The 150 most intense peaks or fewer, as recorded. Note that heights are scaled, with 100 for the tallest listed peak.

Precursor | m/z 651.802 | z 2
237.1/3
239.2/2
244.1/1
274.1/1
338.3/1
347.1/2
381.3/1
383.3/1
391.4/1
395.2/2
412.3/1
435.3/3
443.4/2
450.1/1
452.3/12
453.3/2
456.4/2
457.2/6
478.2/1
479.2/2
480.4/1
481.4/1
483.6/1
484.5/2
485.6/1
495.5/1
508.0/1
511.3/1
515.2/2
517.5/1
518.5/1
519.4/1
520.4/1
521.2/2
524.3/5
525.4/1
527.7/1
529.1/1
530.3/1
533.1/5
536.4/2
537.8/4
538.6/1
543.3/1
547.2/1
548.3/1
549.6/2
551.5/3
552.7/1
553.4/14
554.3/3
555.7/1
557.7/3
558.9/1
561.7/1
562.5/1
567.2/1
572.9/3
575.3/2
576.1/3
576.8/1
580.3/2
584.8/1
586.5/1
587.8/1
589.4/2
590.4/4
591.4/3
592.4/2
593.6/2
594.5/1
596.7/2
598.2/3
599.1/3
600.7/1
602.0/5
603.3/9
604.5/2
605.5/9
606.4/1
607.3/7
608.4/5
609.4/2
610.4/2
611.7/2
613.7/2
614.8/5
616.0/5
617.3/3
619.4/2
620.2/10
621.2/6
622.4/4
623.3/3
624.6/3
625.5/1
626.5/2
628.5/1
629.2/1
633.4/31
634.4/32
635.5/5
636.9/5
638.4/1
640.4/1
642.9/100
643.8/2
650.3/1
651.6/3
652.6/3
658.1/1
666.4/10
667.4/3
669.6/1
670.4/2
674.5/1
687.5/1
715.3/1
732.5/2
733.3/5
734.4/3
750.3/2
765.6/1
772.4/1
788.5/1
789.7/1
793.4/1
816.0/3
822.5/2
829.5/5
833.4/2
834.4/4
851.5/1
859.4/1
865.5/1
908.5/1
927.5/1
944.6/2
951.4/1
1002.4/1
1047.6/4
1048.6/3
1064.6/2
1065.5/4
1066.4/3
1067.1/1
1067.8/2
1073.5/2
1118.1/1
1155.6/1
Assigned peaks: y4 (452.3); y5 +T (553.4); y6 +I (666.4); y7 +Y (829.5); y8 +D (944.6); b6 (750.3); b9 +TGR (1064.6); y4-NH3 (435.3); b4-NH3 (457.2); b5-H2O (619.4); b5-NH3 (620.2); b6-NH3 (733.3); b7-NH3 (834.4); b9-NH3 (1047.6); b10-H2O^2+ (605.5); parent-H2O^2+ (642.9); y4 13C (453.3); y5 13C (554.3); y6 13C (667.4); b6-NH3 13C (734.4)
Candidate: QTEDYITGRYG
Match probability: 0.99
Other possibilities: n/a
Chemical formula: C56H83N15O21
Bond coverage: 6 of 10
Order taken from the database: Q1-E3, G8-R9, Y10-G11

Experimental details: The protein sample was treated with trypsin for digestion. Spectra were recorded on LTQ Orbitrap Elite using CID fragmentation. The fragment scans are low resolution (about ±0.5 m/z).